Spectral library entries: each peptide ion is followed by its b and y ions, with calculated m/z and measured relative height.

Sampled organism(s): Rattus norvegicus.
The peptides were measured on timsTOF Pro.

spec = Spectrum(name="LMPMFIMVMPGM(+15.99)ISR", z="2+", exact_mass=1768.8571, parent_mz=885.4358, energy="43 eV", peaks=[(245.132, 100, "b2"), (807.385, 99, "y7"), (1037.494, 80, "y9"), (906.454, 68, "y8"), (676.345, 61, "y6"), (620.294, 61, "b5"), (963.486, 61, "b8"), (733.378, 53, "b6"), (342.185, 50, "b3"), (1150.578, 43, "y10"), (1297.646, 16, "y11"), (1094.527, 8, "b9")])

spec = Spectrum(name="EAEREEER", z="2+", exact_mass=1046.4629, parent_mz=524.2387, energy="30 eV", peaks=[(718.348, 100, "y5"), (304.162, 99, "y2"), (433.204, 97, "y3"), (562.247, 93, "y4"), (847.390, 89, "y6"), (744.316, 85, "b6"), (615.273, 77, "b5"), (873.358, 51, "b7")])

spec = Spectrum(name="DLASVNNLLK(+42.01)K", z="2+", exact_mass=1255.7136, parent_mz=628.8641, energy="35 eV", peaks=[(957.573, 100, "y8"), (870.541, 70, "y7"), (1028.610, 70, "y9"), (657.429, 66, "y5"), (317.218, 64, "y2"), (229.118, 64, "b2"), (771.472, 64, "y6"), (940.510, 62, "b9"), (430.302, 61, "y3"), (543.386, 53, "y4"), (1110.615, 51, "b10"), (387.187, 44, "b4"), (827.426, 41, "b8"), (300.155, 36, "b3"), (714.342, 27, "b7")])

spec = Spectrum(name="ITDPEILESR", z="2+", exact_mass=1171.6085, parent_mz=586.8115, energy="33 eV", peaks=[(843.457, 100, "y7"), (504.278, 36, "y4"), (958.484, 35, "y8"), (617.362, 33, "y5"), (215.139, 19, "b2"), (427.219, 17, "b4"), (262.151, 17, "y2"), (669.345, 14, "b6"), (746.404, 12, "y6"), (391.194, 11, "y3"), (330.166, 10, "b3"), (1059.532, 9, "y9"), (556.261, 7, "b5")])